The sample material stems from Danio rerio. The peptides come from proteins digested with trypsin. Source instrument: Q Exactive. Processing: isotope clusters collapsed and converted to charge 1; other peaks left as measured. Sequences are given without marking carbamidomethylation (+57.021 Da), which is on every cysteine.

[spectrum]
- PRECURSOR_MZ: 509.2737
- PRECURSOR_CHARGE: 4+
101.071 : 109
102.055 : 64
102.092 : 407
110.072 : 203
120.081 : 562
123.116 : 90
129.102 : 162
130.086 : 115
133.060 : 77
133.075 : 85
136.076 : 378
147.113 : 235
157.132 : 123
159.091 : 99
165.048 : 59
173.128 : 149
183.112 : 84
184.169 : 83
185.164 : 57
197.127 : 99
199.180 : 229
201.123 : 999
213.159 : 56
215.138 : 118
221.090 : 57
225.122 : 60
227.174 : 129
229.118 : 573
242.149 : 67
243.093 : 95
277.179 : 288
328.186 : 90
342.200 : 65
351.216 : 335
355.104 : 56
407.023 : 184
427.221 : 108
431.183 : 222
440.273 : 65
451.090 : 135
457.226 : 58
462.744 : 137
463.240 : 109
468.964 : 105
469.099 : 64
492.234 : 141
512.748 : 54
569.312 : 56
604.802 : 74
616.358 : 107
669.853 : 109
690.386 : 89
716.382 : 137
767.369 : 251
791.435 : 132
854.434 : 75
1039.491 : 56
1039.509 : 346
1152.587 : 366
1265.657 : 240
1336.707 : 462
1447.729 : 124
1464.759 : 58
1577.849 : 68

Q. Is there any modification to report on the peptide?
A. No, there is none to report.

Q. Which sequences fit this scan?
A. DLVELQALIDAHFEHRK - 99%

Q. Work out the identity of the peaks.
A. imm. Q 101.071 | imm. E 102.055 | imm. H 110.072 | imm. F 120.081 | y1-H2O 129.102 | y1-NH3 130.086 | y1 147.113 | int(LV-CO) 185.164 | int(LI-CO) 199.180 | a2 201.123 | int(LV) 213.159 | int(LI) 227.174 | b2 229.118 | int(LQ) 242.149 | b3 328.186 | int(LVE) 342.200 | y6^2+ 427.221 | y3 440.273 | b4 457.226 | y7^2+ 462.744 | y4 569.312 | y5 716.382 | y8 1039.509 | y9 1152.587 | y10 1265.657 | y11 1336.707 | y12-NH3 1447.729 | y12 1464.759 | y13 1577.849

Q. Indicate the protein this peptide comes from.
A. Troponin T type 3b (Skeletal, fast) isoform X2 (tnnt3b, A0AB32TXX1), residues 111 to 127.

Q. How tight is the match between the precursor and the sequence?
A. m/z (calc) = 509.2746; error = -1.8 ppm.

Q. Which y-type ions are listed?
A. y1, y3, y4, y5, y6, y7, y8, y9, y10, y11, y12 and y13.

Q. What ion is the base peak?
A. The identity of the m/z 201.123 peak is a2: the first 2 residues (DL), charge 1+, minus CO.